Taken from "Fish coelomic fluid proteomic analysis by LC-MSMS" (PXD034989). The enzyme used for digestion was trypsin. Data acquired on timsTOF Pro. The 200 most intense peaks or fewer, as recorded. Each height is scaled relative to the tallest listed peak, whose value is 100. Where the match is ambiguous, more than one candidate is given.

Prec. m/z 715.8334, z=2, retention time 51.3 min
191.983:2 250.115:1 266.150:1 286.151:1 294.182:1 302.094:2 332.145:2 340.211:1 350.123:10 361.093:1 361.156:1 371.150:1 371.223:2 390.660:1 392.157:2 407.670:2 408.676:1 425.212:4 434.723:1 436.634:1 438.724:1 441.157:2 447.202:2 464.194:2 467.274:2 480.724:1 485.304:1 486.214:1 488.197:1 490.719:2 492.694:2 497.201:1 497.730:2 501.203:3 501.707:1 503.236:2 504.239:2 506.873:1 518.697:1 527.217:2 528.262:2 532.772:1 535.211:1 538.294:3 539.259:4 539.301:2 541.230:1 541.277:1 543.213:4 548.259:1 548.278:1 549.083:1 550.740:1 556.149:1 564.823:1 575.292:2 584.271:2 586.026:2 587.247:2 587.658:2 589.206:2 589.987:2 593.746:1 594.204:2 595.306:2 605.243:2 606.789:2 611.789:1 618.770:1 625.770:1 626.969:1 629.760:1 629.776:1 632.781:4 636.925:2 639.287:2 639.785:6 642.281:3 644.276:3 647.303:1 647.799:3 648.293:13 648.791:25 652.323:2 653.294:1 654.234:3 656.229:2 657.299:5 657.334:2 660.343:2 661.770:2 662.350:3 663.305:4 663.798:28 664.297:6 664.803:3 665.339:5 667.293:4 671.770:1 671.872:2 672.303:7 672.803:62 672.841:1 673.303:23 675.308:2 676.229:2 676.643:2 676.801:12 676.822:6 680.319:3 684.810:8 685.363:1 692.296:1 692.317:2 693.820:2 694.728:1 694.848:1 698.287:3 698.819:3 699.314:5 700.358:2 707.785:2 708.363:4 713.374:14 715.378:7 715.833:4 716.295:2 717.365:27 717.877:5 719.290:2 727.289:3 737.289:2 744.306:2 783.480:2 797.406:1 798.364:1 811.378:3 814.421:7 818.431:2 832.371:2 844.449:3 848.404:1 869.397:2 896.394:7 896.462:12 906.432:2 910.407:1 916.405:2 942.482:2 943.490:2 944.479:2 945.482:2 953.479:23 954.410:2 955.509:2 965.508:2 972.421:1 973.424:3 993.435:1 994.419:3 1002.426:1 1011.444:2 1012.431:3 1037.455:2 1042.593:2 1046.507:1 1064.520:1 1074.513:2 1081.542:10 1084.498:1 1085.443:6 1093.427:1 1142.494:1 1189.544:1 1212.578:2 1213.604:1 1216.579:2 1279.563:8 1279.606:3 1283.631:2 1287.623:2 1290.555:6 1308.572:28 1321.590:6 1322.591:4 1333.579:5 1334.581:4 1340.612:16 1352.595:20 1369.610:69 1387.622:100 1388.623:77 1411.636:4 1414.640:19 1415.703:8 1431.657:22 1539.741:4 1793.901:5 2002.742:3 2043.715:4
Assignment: M(ox)AMQGPNFISYR, probable
Elemental formula: C62H95N17O18S2 | Theoretical neutral mass: 1429.6482 Da | Error: +2.8 ppm | Intensity explained: 7% | Bond coverage: 8 of 11 | Measured neutral mass: 1429.652 Da | Order not fixed by the main ion series: P6-N7, S10-R12
Peak labels: 350.123 is b3 | 425.212 is y3 | 538.294 is y4 | 541.277 is y9(2+) | 606.789 is y10(2+) | 685.363 is y5 | 715.833 is p(2+) | 896.462 is y7 | 953.479 is y8 | 1064.520 is y9-NH3 | 1081.542 is y9 | 1212.578 is y10 | 1283.631 is y11
Another precursor seems to contribute: DGEWQTPLPAC(cam)R (2+, m/z 715.33): 302.094 is b3 | 503.236 is y4 | 713.374 is y6 | 814.421 is y7 | 942.482 is y8